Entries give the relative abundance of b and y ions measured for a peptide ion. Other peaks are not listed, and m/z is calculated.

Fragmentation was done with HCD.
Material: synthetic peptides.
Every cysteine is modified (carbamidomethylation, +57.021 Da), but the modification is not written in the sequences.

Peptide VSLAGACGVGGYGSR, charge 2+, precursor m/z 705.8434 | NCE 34
[
175.1190 : 30 = y1
187.1077 : 14 = b2
262.1510 : 4 = y2
300.1918 : 8 = b3
319.1725 : 6 = y3
371.2289 : 4 = b4
456.7032 : 3 = y9^2+
482.2358 : 4 = y4
499.2875 : 1 = b6
539.2573 : 7 = y5
556.2511 : 3 = y12^2+
596.2787 : 48 = y6
695.3471 : 8 = y7
752.3686 : 43 = y8
912.3992 : 58 = y9
983.4363 : 64 = y10
1040.4578 : 100 = y11
1111.4949 : 69 = y12
1224.5790 : 12 = y13
1311.6110 : 5 = y14
]

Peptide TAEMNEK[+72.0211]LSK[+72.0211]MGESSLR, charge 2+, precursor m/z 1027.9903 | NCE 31
[
173.0921 : 34 = b2
175.1190 : 42 = y1
288.2030 : 8 = y2
302.1347 : 51 = b3
375.2350 : 20 = y3
462.2671 : 22 = y4
547.2181 : 31 = b5
591.3097 : 9 = y5
648.3311 : 58 = y6
676.2607 : 17 = b6
754.8849 : 1 = y12^2+
779.3716 : 53 = y7
811.9064 : 5 = y13^2+
876.3768 : 3 = b7
979.4877 : 21 = y8
989.4608 : 20 = b8
1066.5198 : 100 = y9
1076.4928 : 6 = b9
1179.6038 : 44 = y10
1407.6494 : 18 = b11
1508.7625 : 4 = y12
1622.8054 : 9 = y13
1753.8459 : 6 = y14
]

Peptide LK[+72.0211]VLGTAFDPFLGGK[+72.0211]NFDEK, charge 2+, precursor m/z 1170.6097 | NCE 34
[
147.1128 : 5 = y1
276.1554 : 8 = y2
314.2074 : 100 = b2
391.1823 : 8 = y3
413.2758 : 51 = b3
526.3599 : 2 = b4
538.2507 : 9 = y4
652.2937 : 17 = y5
852.4098 : 9 = y6
909.4312 : 12 = y7
966.4527 : 38 = y8
1079.5367 : 15 = y9
1226.6052 : 7 = y10
1323.6580 : 51 = y11
1438.6849 : 7 = y12
1585.7533 : 4 = y13
1656.7904 : 3 = y14
1814.8595 : 4 = y16
]

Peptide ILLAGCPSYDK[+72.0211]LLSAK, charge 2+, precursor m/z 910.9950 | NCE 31
[
147.1128 : 26 = y1
218.1499 : 19 = y2
227.1754 : 100 = b2
305.1819 : 18 = y3
340.2595 : 31 = b3
411.2966 : 10 = b4
418.2660 : 11 = y4
468.3181 : 6 = b5
531.3501 : 7 = y5
597.3243 : 21 = y10^2+
705.8503 : 8 = y12^2+
731.4662 : 16 = y6
797.9109 : 2 = y14^2+
837.9422 : 1 = b15^2+
846.4931 : 14 = y7
1009.5565 : 9 = y8
1096.5885 : 12 = y9
1193.6412 : 75 = y10
1410.6934 : 8 = y12
1481.7305 : 2 = y13
1603.8400 : 1 = b14
]

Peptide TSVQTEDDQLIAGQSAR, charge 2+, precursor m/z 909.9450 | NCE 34
[
175.1190 : 32 = y1
189.0870 : 16 = b2
246.1561 : 5 = y2
288.1554 : 7 = b3
333.1881 : 15 = y3
461.2467 : 6 = y4
518.2681 : 50 = y5
589.3052 : 100 = y6
702.3893 : 60 = y7
815.4734 : 28 = y8
943.5320 : 34 = y9
1058.5588 : 31 = y10
1173.5858 : 45 = y11
1302.6284 : 32 = y12
1403.6761 : 64 = y13
1531.7347 : 12 = y14
]

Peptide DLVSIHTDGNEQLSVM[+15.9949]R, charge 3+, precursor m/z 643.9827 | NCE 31
[
175.1190 : 100 = y1
254.6310 : 2 = y4^2+
311.1731 : 10 = y5^2+
328.1867 : 5 = b3
415.2187 : 12 = b4
421.2228 : 13 = y3
508.2548 : 59 = y4
582.7693 : 4 = y10^2+
591.2753 : 6 = b11^2+
621.3389 : 44 = y5
665.3617 : 2 = b6
701.8226 : 14 = y12^2+
749.3975 : 11 = y6
755.3626 : 2 = b14^2+
766.4094 : 1 = b7
801.8807 : 17 = y14^2+
851.4149 : 18 = y15^2+
878.4400 : 1 = y7
881.4363 : 1 = b8
938.4578 : 12 = b9
1052.5007 : 20 = b10
1164.5314 : 4 = y10
1181.5433 : 9 = b11
1309.6019 : 5 = b12
]

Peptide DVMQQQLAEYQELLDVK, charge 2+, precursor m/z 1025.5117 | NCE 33
[
147.1128 : 28 = y1
215.1026 : 83 = b2
246.1812 : 55 = y2
346.1431 : 33 = b3
361.2082 : 51 = y3
474.2017 : 28 = b4
474.2922 : 45 = y4
587.3763 : 40 = y5
602.2603 : 26 = b5
716.4189 : 29 = y6
730.3188 : 17 = b6
843.4029 : 14 = b7
844.4775 : 19 = y7
914.4400 : 6 = b8
1007.5408 : 51 = y8
1043.4827 : 4 = b9
1136.5834 : 51 = y9
1206.5459 : 2 = b10
1207.6205 : 100 = y10
1320.7046 : 56 = y11
1448.7632 : 27 = y12
1576.8217 : 15 = y13
1704.8802 : 2 = y14
1835.9208 : 1 = y15
]

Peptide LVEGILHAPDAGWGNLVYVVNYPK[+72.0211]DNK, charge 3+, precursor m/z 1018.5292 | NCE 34
[
147.1128 : 3 = y1
213.1598 : 13 = b2
261.1557 : 8 = y2
342.2024 : 3 = b3
376.1827 : 10 = y3
399.2238 : 7 = b4
512.3079 : 5 = b5
576.2988 : 4 = y4
587.3168 : 2 = b12^2+
625.3920 : 3 = b6
656.3326 : 12 = y10^2+
673.3515 : 100 = y5
680.3564 : 5 = b13^2+
708.8671 : 10 = b14^2+
762.4509 : 10 = b7
765.8886 : 17 = b15^2+
822.4307 : 25 = b16^2+
833.4880 : 24 = b8
836.4149 : 25 = y6
871.9648 : 3 = b17^2+
950.4578 : 29 = y7
1045.5676 : 6 = b10
1049.5262 : 38 = y8
1116.6047 : 9 = b11
1148.5946 : 23 = y9
1173.6262 : 19 = b12
1311.6580 : 38 = y10
1359.7056 : 7 = b13
1410.7263 : 13 = y11
1416.7271 : 6 = b14
1530.7699 : 12 = b15
1643.8540 : 5 = b16
1742.9225 : 4 = b17
]

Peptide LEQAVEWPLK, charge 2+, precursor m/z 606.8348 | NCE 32
[
147.1128 : 81 = y1
243.1339 : 63 = b2
260.1969 : 40 = y2
357.2496 : 100 = y3
371.1925 : 58 = b3
386.2236 : 2 = y6^2+
543.3289 : 73 = y4
670.3406 : 4 = b6
672.3715 : 39 = y5
771.4399 : 25 = y6
842.4771 : 62 = y7
856.4199 : 4 = b7
970.5356 : 49 = y8
1099.5782 : 8 = y9
]